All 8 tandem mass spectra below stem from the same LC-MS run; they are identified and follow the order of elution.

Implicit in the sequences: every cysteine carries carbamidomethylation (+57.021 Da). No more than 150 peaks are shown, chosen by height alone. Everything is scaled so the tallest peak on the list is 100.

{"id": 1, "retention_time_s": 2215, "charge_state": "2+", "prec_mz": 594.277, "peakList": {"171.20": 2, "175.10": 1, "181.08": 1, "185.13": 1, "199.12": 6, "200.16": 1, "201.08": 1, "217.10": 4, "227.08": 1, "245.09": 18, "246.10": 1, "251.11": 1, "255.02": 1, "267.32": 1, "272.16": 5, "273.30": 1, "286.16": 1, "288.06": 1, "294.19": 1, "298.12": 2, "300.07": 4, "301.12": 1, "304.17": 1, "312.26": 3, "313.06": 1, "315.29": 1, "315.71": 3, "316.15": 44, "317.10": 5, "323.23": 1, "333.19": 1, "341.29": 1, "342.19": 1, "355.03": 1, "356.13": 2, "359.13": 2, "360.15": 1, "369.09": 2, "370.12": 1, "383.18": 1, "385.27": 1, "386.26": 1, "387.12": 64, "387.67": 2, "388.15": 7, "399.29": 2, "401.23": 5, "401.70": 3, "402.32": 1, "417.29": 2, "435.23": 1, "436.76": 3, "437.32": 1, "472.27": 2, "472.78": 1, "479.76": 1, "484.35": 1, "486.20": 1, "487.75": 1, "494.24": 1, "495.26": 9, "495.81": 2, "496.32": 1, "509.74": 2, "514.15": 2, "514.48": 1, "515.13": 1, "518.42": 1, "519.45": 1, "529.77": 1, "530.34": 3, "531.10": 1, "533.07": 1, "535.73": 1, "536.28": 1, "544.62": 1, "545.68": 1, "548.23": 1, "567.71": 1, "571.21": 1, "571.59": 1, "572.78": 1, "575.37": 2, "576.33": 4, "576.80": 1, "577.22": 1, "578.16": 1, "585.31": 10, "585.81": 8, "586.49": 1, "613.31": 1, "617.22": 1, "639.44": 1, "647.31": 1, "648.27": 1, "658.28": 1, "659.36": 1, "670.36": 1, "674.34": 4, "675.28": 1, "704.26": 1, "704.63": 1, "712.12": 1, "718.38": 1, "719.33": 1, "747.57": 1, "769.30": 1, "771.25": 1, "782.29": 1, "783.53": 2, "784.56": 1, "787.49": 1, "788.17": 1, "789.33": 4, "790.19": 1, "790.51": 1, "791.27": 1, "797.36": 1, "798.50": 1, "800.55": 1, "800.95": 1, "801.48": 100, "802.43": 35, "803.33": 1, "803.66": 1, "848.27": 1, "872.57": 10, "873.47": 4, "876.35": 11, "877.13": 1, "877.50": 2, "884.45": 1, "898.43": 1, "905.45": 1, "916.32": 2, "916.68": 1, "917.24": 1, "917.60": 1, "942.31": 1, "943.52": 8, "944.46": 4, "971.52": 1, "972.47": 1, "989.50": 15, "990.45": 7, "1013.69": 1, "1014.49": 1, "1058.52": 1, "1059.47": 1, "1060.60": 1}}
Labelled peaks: a2 = 217.10, b2 = 245.09, b3-H2O = 298.12, b3 = 316.15, b4 = 387.12, y7^2 = 401.23, y8^2 = 436.76, y5 = 575.37, y7 = 801.48, y7 iso1 = 802.43, y8 = 872.57, y8 iso1 = 873.47, y9 = 943.52, y9 iso1 = 944.46
Peptide call: DEAAPEGTLER - 99%
Share of listed intensity explained: 59%
Bond coverage: 4 of 10
Precursor neutral mass: 1186.539 Da

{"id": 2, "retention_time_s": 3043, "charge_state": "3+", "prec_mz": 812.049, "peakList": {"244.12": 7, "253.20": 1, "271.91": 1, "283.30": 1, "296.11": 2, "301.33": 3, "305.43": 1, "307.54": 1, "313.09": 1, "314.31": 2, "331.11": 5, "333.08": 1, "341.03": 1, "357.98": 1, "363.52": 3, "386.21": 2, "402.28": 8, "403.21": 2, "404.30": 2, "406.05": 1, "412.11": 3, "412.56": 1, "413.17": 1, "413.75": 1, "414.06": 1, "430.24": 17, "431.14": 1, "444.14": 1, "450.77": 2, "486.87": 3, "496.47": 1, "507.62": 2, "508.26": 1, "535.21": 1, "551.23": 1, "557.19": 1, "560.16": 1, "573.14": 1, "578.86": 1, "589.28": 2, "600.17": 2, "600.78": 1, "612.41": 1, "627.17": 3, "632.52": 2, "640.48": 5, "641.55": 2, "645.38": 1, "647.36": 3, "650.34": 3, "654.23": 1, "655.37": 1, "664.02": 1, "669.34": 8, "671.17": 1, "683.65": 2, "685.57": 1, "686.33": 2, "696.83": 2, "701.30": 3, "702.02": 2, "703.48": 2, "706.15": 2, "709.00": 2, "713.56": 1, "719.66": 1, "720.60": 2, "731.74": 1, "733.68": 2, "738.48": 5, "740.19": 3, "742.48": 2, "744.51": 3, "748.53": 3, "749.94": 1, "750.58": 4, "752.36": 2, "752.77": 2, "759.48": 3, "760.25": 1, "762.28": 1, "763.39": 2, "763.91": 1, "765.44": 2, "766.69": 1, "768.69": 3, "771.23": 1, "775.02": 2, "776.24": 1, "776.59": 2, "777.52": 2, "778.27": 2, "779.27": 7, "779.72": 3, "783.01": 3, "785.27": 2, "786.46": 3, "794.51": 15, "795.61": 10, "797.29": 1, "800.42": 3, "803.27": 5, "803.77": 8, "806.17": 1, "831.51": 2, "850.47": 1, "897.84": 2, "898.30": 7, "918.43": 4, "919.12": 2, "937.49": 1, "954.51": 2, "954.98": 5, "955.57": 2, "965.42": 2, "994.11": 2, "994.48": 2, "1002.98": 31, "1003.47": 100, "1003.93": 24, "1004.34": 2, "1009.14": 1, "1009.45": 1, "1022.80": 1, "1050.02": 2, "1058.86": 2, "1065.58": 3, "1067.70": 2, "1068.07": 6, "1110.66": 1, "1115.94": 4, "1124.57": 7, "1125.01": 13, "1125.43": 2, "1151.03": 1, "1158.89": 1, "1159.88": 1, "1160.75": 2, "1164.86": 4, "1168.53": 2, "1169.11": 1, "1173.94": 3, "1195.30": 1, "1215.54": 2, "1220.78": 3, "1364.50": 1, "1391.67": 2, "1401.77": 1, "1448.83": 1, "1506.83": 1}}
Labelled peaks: b3 = 301.33, a4 or b7^2 = 402.28, y3 = 404.30, b4 = 430.24, b4 iso1 = 431.14, b6 = 640.48, b6 iso1 = 641.55, y13^2 = 701.30, y6 = 742.48, b7-NH3 = 786.46, b8 = 918.43, y18^2 = 1003.47, y19^2 = 1067.70, y20^2 = 1125.01
Peptide call: VSNEPIYDDSGTGQNDQPITKR - 99%
Share of listed intensity explained: 31%
Bond coverage: 8 of 21
Precursor neutral mass: 2433.125 Da

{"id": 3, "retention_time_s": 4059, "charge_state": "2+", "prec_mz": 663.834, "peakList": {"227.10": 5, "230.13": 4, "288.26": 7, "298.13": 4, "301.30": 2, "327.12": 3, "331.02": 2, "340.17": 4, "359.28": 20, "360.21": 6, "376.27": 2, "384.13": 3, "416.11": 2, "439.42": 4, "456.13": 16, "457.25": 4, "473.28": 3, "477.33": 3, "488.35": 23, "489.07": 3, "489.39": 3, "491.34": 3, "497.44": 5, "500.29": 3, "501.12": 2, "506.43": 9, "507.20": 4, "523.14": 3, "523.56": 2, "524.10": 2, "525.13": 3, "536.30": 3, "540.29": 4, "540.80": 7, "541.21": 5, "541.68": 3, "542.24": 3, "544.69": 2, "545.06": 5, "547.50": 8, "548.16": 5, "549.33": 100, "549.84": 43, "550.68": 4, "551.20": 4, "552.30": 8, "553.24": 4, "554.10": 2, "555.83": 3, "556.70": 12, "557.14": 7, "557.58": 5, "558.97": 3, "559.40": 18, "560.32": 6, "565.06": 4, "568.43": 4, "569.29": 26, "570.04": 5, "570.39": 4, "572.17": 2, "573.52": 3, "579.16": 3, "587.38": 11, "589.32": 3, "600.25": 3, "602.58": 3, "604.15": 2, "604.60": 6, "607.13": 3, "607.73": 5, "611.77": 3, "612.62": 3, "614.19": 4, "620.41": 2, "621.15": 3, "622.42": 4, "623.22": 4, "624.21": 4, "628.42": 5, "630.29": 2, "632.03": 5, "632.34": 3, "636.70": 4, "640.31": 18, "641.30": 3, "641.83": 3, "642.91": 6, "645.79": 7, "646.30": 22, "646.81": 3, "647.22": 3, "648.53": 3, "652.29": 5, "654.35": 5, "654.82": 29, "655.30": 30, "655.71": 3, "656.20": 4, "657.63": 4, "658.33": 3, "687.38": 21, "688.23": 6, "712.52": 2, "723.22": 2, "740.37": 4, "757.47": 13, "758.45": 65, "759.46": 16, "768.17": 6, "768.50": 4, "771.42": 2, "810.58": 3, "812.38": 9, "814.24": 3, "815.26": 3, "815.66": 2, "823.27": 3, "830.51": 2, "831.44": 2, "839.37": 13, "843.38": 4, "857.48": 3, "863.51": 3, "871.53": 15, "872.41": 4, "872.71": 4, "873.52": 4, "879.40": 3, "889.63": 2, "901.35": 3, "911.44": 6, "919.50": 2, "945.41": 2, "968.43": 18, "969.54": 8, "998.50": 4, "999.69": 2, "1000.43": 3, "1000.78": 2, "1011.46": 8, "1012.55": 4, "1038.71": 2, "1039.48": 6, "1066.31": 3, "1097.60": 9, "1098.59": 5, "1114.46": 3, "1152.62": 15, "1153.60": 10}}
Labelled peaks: b2 = 230.13, y2 = 288.26, b3 = 327.12, y3 = 359.28, y3 iso1 = 360.21, b4 = 456.13, b4 iso1 = 457.25, y4 = 488.35, y10^2 = 549.33, b5-NH3 = 552.30, b5-NH3 iso1 = 553.24, y5 = 559.40, y5 iso1 = 560.32, b5 = 569.29, b6 = 640.31, b6 iso1 = 641.30, prec-H2O^2 = 654.82, y6 = 687.38, y6 iso1 = 688.23, y7 = 758.45, y7 iso1 = 759.46, b8 = 839.37, y8 = 871.53, y8 iso1 = 872.41, b9 = 968.43, b9 iso1 = 969.54, b10 = 1039.48, y10 = 1097.60, y10 iso1 = 1098.59, b11 = 1152.62, b11 iso1 = 1153.60
Peptide call: DNPEIAQAEALR - 99%
Share of listed intensity explained: 48%
Bond coverage: 10 of 11
Precursor neutral mass: 1325.653 Da

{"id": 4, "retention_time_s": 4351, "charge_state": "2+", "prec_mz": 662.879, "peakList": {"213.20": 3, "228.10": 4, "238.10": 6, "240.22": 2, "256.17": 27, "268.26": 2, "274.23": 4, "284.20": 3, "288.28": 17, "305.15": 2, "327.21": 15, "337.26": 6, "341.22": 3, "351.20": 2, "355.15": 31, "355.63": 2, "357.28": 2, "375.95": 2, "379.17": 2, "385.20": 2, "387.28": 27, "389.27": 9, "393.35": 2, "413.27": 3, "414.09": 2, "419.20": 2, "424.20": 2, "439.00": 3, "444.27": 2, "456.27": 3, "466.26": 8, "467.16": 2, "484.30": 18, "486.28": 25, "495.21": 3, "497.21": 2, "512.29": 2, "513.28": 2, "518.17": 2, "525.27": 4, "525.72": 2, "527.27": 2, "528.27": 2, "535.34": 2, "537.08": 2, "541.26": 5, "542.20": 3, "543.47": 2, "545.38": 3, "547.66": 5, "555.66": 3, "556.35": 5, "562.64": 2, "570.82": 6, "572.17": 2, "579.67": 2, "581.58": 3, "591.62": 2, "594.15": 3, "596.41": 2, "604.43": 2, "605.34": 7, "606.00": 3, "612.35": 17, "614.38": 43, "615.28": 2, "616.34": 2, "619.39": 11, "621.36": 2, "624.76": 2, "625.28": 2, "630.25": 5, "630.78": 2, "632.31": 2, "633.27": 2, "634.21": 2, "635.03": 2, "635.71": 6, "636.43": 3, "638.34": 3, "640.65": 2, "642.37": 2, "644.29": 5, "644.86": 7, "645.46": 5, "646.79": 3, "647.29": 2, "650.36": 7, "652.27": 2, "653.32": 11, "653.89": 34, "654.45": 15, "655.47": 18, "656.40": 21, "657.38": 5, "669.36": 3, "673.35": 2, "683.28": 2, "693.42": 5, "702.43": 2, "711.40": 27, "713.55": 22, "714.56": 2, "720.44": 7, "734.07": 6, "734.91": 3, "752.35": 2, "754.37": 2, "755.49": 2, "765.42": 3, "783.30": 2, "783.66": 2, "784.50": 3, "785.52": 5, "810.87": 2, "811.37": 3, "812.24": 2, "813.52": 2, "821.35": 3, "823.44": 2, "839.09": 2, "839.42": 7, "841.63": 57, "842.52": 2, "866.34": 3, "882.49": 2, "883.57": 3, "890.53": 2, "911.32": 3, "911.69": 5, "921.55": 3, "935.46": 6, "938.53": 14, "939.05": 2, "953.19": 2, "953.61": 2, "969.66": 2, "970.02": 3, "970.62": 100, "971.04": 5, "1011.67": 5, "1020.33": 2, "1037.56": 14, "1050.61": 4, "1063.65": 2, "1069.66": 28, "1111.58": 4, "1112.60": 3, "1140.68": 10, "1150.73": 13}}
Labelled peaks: a3 = 228.10, b3-H2O = 238.10, b3 = 256.17, y2 = 288.28, a4 = 327.21, b4-H2O = 337.26, b4 = 355.15, y3 = 387.28, a5 = 456.27, b5-H2O = 466.26, b5-H2O iso1 = 467.16, b5 = 484.30, y4 = 486.28, b6 = 612.35, y5 = 614.38, y5 iso1 = 615.28, y11^2 = 619.39, prec-H2O^2 = 653.89, b7-H2O = 693.42, b7 = 711.40, y6 = 713.55, y6 iso1 = 714.56, b8 = 839.42, y7 = 841.63, y7 iso1 = 842.52, b9-NH3 = 921.55, b9 = 938.53, y8 = 970.62, b10 = 1037.56, y9 = 1069.66, y10 = 1140.68, b11 = 1150.73
Peptide call: SPAVEQVQVVLR - 99%
Share of listed intensity explained: 60%
Bond coverage: 11 of 11
Precursor neutral mass: 1323.743 Da

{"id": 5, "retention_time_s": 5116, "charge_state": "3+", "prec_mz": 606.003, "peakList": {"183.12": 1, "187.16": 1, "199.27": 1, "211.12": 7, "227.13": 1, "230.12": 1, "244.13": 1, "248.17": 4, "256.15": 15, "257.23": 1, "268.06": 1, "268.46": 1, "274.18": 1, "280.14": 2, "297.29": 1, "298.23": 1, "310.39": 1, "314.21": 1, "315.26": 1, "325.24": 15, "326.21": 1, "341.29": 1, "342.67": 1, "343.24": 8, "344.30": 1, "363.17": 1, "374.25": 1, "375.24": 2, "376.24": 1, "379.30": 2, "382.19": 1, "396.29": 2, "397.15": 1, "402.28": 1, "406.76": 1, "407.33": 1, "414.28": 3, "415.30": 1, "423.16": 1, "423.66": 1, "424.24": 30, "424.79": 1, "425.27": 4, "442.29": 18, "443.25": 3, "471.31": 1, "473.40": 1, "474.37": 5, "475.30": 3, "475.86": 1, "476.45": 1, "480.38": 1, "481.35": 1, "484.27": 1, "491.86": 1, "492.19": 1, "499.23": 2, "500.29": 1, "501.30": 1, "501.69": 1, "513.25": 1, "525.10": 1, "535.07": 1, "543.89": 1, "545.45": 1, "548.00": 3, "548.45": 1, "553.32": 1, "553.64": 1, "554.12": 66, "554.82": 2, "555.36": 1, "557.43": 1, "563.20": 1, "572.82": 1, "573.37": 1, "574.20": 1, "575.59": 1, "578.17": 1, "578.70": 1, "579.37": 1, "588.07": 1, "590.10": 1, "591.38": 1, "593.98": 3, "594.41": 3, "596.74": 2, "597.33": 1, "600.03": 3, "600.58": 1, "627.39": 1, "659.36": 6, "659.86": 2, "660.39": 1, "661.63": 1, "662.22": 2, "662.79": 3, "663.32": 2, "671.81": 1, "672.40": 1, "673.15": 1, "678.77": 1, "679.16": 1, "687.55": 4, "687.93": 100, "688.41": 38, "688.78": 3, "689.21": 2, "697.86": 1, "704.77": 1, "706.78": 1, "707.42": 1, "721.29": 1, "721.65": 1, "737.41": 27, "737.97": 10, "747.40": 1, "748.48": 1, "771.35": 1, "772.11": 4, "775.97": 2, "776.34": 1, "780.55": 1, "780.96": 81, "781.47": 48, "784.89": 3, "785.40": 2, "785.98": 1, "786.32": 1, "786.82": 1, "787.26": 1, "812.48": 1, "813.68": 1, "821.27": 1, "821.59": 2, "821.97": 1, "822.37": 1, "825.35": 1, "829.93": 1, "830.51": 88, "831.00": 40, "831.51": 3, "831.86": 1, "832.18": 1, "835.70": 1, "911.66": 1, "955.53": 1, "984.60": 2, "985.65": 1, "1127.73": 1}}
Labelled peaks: y2 = 248.17, b3 = 256.15, b4-H2O = 325.24, b4 = 343.24, a5 = 414.28, b5-H2O = 424.24, b5 = 442.29, b5 iso1 = 443.25, y4-NH3 = 474.37, b6 = 499.23, b6 iso1 = 500.29, y16^3 = 554.12, prec-H2O^3 = 600.03, y12^2 = 659.36, y13^2 = 687.93, y14^2 = 737.41, y15-H2O^2 = 772.11, y15^2 = 780.96, b16^2 = 784.89, y16^2 = 830.51
Peptide call: GVVSVGDTVELVGLKDTK - 90%
Share of listed intensity explained: 65%
Bond coverage: 6 of 17
Precursor neutral mass: 1814.987 Da

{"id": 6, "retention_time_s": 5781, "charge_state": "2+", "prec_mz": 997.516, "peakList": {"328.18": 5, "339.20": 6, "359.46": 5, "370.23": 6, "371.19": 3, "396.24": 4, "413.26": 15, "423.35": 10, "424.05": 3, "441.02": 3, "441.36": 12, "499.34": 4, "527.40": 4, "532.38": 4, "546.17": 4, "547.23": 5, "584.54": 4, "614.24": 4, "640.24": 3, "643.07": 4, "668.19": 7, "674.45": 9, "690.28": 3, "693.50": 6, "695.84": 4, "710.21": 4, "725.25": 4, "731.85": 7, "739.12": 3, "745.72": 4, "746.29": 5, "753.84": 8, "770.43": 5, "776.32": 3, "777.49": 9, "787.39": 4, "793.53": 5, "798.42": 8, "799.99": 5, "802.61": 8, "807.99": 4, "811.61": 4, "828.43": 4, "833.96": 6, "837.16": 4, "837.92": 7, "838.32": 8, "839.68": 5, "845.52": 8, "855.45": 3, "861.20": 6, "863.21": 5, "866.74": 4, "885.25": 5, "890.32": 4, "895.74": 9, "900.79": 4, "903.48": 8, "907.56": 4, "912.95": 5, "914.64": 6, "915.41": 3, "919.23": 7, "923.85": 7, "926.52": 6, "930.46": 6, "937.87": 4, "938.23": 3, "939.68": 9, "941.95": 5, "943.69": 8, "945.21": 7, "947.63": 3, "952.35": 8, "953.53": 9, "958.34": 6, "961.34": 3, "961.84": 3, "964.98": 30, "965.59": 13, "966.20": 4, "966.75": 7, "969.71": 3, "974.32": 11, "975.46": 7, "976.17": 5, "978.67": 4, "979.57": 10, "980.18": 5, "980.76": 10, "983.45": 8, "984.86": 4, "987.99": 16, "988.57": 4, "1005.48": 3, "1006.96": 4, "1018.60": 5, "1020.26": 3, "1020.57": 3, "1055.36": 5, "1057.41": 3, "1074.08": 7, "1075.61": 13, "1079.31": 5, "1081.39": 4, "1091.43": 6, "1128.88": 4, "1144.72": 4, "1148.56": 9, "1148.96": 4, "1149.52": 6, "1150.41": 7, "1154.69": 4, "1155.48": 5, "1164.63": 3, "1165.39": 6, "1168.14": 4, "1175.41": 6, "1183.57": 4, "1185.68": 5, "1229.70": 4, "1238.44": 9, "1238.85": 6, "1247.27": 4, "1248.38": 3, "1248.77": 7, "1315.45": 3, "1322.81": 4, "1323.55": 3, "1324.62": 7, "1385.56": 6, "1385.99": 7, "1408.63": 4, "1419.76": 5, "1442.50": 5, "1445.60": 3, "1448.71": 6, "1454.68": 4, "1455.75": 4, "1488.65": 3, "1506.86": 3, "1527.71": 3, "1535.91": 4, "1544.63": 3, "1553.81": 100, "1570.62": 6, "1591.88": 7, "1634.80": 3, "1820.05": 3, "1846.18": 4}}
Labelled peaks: b5 = 328.18, a6 = 413.26, b6-H2O = 423.35, b6 = 441.36, y4-NH3 = 499.34, y6 = 674.45, y15^2 = 777.49, y8 = 802.61, y9 = 903.48, y10 = 974.32, y10 iso1 = 975.46, b11 = 1020.57, y11 = 1075.61, y12 = 1238.44, y15-H2O = 1535.91, y15 = 1553.81, b18 = 1591.88, b20 = 1820.05
Peptide call: AAGAGIPAFYTATGAGTLVER - 99%
Share of listed intensity explained: 25%
Bond coverage: 10 of 20
Precursor neutral mass: 1993.017 Da

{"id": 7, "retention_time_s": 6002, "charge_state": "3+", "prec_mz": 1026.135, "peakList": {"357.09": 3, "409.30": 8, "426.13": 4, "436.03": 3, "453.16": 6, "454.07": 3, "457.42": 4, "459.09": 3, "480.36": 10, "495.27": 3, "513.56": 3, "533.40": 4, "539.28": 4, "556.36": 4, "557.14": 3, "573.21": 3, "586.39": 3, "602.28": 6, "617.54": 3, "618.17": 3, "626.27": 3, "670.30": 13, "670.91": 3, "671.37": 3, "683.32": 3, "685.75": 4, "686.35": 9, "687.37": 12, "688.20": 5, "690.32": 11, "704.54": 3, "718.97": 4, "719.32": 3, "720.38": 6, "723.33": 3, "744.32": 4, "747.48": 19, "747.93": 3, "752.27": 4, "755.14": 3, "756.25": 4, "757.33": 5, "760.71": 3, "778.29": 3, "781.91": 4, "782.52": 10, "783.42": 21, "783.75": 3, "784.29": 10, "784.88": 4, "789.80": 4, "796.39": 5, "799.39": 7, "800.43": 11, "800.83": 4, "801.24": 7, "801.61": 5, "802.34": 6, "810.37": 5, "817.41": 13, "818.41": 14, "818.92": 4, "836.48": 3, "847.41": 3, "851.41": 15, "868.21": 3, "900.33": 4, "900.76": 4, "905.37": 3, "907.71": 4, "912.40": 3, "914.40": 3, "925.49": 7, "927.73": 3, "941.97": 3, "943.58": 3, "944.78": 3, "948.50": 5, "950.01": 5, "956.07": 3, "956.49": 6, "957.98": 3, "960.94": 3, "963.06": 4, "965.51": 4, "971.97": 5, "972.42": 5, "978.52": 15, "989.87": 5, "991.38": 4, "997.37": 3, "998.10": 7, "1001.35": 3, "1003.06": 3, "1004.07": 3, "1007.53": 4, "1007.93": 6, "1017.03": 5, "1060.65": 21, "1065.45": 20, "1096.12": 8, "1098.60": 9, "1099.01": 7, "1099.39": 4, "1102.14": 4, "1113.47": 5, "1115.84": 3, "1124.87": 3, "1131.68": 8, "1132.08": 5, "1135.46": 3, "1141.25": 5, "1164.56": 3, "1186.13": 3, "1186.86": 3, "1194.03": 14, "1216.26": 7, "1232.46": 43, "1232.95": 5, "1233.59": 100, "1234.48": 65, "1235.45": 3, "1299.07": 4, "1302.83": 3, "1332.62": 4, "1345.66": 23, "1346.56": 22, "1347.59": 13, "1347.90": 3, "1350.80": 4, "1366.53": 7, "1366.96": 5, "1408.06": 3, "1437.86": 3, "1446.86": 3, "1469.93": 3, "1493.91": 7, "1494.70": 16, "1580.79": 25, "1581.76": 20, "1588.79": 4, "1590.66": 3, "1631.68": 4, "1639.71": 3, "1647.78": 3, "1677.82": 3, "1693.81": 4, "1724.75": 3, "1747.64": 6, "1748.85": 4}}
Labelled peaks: y3 = 409.30, y4 = 480.36, y6 = 690.32, y14^2 = 719.32, b7 = 720.38, y7 = 747.48, y8-H2O = 800.43, y8 = 818.41, b8 = 851.41, b9 = 948.50, y9 = 978.52, y10 = 1065.45, y21^2 = 1113.47, b23^2 = 1194.03, b24-H2O^2 = 1233.59, b25^2 = 1299.07, y13-H2O = 1332.62, b15 = 1639.71
Peptide call: ALVDIHAMPCNSACVSDGLSCAGPIAFSR - 99%
Share of listed intensity explained: 25%
Bond coverage: 11 of 28
Precursor neutral mass: 3075.383 Da

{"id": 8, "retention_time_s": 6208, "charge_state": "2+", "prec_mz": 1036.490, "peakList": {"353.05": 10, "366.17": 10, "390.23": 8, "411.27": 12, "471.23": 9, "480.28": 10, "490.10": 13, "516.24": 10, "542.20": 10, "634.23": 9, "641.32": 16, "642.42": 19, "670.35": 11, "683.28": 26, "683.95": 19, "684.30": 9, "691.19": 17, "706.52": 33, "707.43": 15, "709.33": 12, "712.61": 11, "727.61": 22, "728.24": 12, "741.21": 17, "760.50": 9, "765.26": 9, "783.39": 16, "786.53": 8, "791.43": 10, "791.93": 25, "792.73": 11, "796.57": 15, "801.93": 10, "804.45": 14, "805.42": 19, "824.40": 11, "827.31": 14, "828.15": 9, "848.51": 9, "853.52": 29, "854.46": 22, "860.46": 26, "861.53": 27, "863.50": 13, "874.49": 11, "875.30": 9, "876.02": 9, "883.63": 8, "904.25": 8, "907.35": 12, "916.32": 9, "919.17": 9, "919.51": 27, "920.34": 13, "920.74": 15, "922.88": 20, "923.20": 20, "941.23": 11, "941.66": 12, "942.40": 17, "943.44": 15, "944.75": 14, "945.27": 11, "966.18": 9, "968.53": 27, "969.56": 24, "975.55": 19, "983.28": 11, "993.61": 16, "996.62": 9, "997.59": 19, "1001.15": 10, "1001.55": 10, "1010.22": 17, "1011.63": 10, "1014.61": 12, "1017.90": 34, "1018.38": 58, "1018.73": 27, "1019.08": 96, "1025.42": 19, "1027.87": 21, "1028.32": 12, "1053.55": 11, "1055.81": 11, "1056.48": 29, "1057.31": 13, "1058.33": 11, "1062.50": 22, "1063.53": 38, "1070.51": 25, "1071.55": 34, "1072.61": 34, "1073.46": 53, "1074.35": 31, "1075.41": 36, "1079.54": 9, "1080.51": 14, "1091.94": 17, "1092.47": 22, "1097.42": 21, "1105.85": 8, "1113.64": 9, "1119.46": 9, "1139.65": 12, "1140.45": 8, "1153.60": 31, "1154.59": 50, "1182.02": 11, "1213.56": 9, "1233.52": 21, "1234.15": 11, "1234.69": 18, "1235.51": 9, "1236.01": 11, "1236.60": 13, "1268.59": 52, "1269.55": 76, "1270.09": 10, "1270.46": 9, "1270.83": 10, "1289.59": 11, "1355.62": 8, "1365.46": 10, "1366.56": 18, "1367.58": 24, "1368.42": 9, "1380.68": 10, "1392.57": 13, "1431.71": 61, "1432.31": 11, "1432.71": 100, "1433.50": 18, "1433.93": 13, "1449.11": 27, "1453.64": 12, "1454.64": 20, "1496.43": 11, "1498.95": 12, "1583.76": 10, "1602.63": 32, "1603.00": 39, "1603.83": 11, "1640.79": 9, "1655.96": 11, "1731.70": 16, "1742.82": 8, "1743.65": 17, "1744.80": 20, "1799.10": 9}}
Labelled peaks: b4 = 471.23, b6 = 641.32, y6 = 706.52, y6 iso1 = 707.43, b7-H2O = 786.53, b7 = 804.45, y7 = 853.52, b8 = 919.51, b8 iso1 = 920.34, y8 = 968.53, y9-NH3 = 1079.54, y10 = 1153.60, y11 = 1268.59, y12 = 1431.71, b13 = 1453.64, y14-H2O = 1583.76
Peptide call: VEIEGLYDGQDFSETLTR - 90%
Share of listed intensity explained: 13%
Bond coverage: 8 of 17
Precursor neutral mass: 2070.965 Da

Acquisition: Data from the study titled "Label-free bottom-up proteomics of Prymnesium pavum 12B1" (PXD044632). In terms of species, the sample is from Prymnesium parvum. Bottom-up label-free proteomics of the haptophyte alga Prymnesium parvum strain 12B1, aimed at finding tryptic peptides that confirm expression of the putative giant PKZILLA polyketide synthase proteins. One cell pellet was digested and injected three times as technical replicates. Sample details: strain: 12B1; material: lyophilized cell pellet; extract: tryptic peptides (urea/SDS lysate). Peptides were produced with trypsin as the protease. Instrument and fragmentation method: Orbitrap Fusion, CID. Expect fragment mass errors of up to 0.5 m/z.